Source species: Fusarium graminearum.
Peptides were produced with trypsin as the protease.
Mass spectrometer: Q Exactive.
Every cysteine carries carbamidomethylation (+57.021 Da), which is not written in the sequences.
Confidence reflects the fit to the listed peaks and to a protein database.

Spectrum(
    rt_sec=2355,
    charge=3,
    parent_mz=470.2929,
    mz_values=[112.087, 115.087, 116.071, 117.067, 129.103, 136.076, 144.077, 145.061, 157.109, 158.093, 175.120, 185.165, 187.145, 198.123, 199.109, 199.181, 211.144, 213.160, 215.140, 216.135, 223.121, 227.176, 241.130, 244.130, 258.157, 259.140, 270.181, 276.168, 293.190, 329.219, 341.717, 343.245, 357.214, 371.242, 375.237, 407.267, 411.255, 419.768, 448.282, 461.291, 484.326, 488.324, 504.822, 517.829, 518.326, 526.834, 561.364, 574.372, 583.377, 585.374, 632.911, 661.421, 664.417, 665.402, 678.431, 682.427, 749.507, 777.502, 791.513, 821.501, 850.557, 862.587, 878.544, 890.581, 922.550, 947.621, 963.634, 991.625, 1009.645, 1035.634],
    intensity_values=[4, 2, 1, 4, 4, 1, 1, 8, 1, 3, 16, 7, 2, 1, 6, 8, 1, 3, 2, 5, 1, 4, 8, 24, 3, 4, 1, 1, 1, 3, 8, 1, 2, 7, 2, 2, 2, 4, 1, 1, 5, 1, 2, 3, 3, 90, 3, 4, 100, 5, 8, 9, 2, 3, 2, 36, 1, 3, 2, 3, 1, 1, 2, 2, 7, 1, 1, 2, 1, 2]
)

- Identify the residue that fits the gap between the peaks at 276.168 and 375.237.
  It works out to 99.069, which fits valine (V) (residue mass 99.068).

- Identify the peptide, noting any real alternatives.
  SGVILTRPPLVTR
Certainty: near certain, 99%

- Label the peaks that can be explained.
  175.120: y1
276.168: y2
375.237: y3
488.324: y4
585.374: y5
293.190: y5^2+
682.427: y6
341.717: y6^2+
419.768: y7^2+
526.834: y9^2+
583.377: y10^2+
632.911: y11^2+
661.421: y12^2+
145.061: b2
244.130: b3
357.214: b4
157.109: y1-18
158.093: y1-17
258.157: y2-18
259.140: y2-17
664.417: y6-18
665.402: y6-17
821.501: y7-17
411.255: y7-17^2+
922.550: y8-17
461.291: y8-18^2+
1035.634: y9-17
518.326: y9-17^2+
574.372: y10-18^2+
117.067: a2
216.135: a3
329.219: a4
185.165: internal VI-28
187.145: internal LT-28
199.181: internal IL-28
211.144: internal PL
213.160: internal VI
215.140: internal LT
227.176: internal IL
270.181: internal GVI
371.242: internal LTR
407.267: internal PPLV
484.326: internal ILTR
112.087: imm(R-17)

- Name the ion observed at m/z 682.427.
  The annotation at m/z 682.427 is y6, which stands for the last 6 residues (PPLVTR), charge 1+.